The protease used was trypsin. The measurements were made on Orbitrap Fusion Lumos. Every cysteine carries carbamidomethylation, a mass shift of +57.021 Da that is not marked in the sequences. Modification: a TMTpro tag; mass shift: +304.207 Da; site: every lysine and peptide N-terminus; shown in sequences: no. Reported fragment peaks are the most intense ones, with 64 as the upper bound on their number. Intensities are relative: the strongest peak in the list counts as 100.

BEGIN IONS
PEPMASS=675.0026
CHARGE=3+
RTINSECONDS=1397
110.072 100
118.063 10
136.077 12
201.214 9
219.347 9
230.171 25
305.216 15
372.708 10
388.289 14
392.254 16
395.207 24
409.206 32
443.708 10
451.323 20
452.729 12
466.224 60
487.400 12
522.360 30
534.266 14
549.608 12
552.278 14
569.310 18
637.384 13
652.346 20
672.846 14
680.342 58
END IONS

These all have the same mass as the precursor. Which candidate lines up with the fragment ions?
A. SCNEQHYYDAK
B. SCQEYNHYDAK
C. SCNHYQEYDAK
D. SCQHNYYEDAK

D

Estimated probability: 99%
Fragment matches: {"110.072": "Imm-H", "136.077": "Imm-Y", "305.216": "whole tag", "392.254": "b1", "409.206": "b4^2", "451.323": "y1", "466.224": "b5^2", "522.360": "y2", "534.266": "b2-H2O", "552.278": "b2", "637.384": "y3", "652.346": "a3", "680.342": "b3"}